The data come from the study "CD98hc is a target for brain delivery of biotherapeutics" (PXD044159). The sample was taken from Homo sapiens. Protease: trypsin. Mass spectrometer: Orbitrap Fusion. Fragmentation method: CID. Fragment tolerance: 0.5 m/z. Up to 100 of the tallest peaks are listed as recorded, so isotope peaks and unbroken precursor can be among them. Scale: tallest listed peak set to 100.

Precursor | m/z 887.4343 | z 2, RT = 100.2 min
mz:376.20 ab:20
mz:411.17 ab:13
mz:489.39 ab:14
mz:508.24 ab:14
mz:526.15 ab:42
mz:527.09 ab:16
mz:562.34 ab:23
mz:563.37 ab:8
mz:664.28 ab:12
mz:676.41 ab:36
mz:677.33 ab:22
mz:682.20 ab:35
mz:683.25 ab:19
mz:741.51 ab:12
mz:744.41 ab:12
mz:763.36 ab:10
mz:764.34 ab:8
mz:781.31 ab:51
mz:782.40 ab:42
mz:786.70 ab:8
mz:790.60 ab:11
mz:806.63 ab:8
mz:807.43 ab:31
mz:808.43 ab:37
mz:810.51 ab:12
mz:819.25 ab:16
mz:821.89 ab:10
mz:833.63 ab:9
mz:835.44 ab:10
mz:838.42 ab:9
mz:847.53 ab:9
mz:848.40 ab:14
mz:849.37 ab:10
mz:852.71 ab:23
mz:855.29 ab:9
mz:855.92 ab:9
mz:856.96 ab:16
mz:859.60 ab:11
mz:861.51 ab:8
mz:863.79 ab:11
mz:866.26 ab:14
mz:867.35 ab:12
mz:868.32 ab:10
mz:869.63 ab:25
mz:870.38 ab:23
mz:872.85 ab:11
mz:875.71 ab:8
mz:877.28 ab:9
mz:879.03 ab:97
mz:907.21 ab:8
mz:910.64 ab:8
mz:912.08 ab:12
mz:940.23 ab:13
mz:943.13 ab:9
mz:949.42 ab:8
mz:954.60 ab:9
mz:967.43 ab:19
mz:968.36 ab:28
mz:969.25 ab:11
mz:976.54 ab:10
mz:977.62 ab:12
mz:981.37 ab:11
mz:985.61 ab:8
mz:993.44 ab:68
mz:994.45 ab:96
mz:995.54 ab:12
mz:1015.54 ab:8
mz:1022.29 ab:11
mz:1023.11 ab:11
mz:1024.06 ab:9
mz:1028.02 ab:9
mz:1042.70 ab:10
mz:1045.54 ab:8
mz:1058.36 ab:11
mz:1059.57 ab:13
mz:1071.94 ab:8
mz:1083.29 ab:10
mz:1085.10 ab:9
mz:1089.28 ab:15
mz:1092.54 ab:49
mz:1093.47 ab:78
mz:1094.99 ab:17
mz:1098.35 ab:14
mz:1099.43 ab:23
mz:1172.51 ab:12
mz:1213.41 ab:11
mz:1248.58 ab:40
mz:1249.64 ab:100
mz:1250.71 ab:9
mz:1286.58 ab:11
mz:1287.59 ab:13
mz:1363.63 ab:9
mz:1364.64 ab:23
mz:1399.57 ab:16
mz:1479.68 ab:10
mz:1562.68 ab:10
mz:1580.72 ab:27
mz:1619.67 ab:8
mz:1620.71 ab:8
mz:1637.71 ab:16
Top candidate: HGTDDGVVWMNWK(+229.16), firm
Mods: a TMT 6/10/11-plex tag on K13
Chemical formula: C77[13C]4H117N20[15N]O22S
Theoretical neutral mass: 1772.8507 Da
Matched intensity: 30%
Bond coverage: 9 of 12
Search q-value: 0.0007
Source protein: Fibrinogen beta chain (FGB, P02675)
Position in protein: 459-471
Labelled peaks: 376.20 y1, 562.34 y2, 676.41 y3, 807.43 y4, 993.44 y5, 1092.54 y6, 1248.58 y8, 1363.63 y9, 790.60 y11(2+), 411.17 b4, 526.15 b5, 682.20 b7, 781.31 b8, 967.43 b9, 1098.35 b10, 1562.68 y11-17, 508.24 b5-18, 664.28 b7-18, 763.36 b8-18, 949.42 b9-18, 527.09 b5 iso1, 563.37 y2 iso1, 683.25 b7 iso1